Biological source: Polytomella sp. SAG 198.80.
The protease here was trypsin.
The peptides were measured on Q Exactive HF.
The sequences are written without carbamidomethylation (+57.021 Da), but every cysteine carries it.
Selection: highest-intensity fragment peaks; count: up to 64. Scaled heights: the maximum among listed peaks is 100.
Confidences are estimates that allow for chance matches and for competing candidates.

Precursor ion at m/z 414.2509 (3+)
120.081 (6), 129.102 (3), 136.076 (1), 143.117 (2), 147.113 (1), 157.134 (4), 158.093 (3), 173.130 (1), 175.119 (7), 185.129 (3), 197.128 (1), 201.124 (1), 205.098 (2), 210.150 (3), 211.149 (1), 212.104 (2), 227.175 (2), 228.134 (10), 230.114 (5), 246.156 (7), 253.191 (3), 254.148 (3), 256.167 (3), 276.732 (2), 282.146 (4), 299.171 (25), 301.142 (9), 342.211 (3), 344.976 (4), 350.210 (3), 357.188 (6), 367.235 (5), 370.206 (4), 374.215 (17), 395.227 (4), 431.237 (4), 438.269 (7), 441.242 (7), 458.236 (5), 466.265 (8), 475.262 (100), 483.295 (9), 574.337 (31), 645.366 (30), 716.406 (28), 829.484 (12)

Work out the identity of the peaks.
  157.134 internal AL-CO
  158.093 y1-NH3
  173.130 internal VT-CO
  175.119 y1
  185.129 internal AL
  201.124 internal VT
  212.104 internal TQ-H2O
  227.175 internal LL
  228.134 b2
  230.114 internal TQ
  246.156 y2
  256.167 internal LAA
  282.146 b3-NH3
  299.171 b3
  357.188 y3-NH3
  374.215 y3
  395.227 b4-NH3
  458.236 y4-NH3
  475.262 y4
  574.337 y5
  645.366 y6
  716.406 y7
  829.484 y8

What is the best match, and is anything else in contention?
LNALLAAVTQAR
Conf.: 99%
Other possibilities: none found

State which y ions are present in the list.
y1, y2, y3, y4, y5, y6, y7 and y8.

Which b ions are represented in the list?
b2 and b3.